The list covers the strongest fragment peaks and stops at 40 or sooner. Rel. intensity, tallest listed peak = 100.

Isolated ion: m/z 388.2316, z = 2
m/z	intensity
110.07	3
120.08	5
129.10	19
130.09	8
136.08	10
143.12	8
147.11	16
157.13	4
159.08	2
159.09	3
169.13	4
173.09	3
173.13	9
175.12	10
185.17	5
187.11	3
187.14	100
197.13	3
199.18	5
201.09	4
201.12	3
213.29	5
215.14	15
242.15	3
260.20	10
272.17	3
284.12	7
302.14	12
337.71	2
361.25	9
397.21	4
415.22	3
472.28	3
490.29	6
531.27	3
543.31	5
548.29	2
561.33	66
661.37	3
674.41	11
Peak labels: 147.11 y1 +K | 260.20 y2 +L | 561.33 y5 +DSV | 674.41 y6 +L | 337.71 y6++ | 215.14 b2 +TL | 129.10 y1-H2O | 130.09 y1-NH3 | 543.31 y5-H2O | 197.13 b2-H2O | 187.14 a2 | 187.11 int(SV) | 284.12 int(DSV-H2O) | 302.14 int(DSV) | 415.22 int(LDSV)
Peptide: TLDSVLK, 45%; TLSIDVK, 15%
Another sequence also explains some of the peaks.
Neutral mass: 774.449 Da

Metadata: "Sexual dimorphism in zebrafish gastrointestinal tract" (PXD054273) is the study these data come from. Sampled organism(s): Danio rerio. Conditions of this sample: material: gastrointestinal tract. The digesting enzyme was trypsin. The instrument was Q Exactive HF, and the fragmentation method was HCD.